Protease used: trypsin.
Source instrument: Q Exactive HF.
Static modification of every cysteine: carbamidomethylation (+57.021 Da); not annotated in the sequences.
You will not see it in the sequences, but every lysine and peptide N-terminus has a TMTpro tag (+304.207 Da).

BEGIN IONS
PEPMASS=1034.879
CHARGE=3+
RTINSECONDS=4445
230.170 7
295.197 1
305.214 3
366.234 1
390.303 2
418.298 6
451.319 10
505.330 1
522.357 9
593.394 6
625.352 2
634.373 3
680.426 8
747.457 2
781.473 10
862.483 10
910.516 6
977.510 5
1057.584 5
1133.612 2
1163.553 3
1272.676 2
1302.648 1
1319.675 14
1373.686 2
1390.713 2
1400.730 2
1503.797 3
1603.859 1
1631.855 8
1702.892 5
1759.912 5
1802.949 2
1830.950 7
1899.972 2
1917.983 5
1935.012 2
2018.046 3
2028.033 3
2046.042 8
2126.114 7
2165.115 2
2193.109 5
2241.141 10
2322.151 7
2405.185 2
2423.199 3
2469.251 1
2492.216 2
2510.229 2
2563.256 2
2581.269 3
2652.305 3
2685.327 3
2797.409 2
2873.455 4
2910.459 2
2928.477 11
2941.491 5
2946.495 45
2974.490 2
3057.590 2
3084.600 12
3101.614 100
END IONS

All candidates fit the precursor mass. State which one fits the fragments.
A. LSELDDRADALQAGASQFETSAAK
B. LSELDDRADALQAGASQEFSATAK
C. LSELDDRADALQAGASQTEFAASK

Answer: A, LSELDDRADALQAGASQFETSAAK.

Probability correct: 0.99
What each peak is: b9 (1319.675); b5 (862.483); y19 (2241.141); y1 (451.319); y5 (781.473); y2 (522.357); b17 (2046.042); y4 (680.426); b12 (1631.855); b19 (2322.151); b15 (1830.950); y18 (2126.114); y3 (593.394); b1 (418.298); y6 (910.516); b14 (1759.912); y7 (1057.584); b16 (1917.983); b6 (977.510); b13 (1702.892); b18 (2193.109); b11 (1503.797); y23 (2685.327); intact tag (305.214); b23 (2652.305); b17-H2O (2028.033); b3 (634.373); b20 (2423.199); b22 (2581.269); a17 (2018.046); b21 (2510.229); b21-H2O (2492.216); b10 (1390.713); y9 (1272.676); y11 (1400.730); a15 (1802.949); b22-H2O (2563.256); b4 (747.457); a1 (390.303); b16-H2O (1899.972); b10-NH3 (1373.686); a18 (2165.115); b7 (1133.612); b20-H2O (2405.185); b2 (505.330); y21 (2469.251); b9-NH3 (1302.648); a12 (1603.859)